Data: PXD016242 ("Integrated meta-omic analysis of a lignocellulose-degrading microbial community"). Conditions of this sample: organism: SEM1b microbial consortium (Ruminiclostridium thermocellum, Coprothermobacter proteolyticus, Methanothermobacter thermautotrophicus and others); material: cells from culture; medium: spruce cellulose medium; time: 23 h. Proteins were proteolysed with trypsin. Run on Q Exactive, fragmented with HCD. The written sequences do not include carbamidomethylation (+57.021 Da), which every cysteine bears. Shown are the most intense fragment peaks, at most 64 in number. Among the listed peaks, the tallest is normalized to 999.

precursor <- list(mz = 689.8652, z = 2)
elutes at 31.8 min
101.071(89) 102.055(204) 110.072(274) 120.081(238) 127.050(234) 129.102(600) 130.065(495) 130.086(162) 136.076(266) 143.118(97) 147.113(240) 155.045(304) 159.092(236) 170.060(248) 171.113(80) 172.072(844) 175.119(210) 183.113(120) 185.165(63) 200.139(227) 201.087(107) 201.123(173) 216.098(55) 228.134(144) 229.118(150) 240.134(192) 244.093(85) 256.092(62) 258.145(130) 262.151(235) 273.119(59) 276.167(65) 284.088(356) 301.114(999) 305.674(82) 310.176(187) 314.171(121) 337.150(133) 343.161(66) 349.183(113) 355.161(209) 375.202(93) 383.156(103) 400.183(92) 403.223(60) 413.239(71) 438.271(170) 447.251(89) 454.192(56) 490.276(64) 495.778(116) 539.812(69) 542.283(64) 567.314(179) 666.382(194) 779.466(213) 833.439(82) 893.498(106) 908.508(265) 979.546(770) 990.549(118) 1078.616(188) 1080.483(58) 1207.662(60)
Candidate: GNEVAELVEKYK (confidence 0.99)
Modified residues: none; Calculated mass: 1377.7140 Da; Backbone bonds with an ion: 10 of 11; Source protein: D-3-phosphoglycerate dehydrogenase (Cthe_3035, A3DJV2); Protein positions: 116-127; Species: Acetivibrio thermocellus; Measured neutral mass: 1377.716 Da; Order not fixed by the main ion series: G1-N2
Fragment assignments:
b3 301.114
b2 172.072
y8 979.546
y1-H2O 129.102
b3-NH3 284.088
b2-NH3 155.045
immonium Y 136.076
y7 908.508
y1 147.113
y6 779.466
immonium E 102.055
y5 666.382
internal EK-H2O 240.134
y9 1078.616
y2 310.176
y4 567.314
internal EV-CO 201.123
y3 438.271
y1-NH3 130.086
internal EV 229.118
internal EK 258.145
internal AEL 314.171
internal AE 201.087
b4-NH3 383.156
internal VA-CO 143.118
b4 400.183
internal NE 244.093
internal VA 171.113
internal VAEL 413.239
y9++ 539.812
internal NEV 343.161
y8++ 490.276
y10 1207.662
a3 273.119
b5-NH3 454.192
internal NE-CO 216.098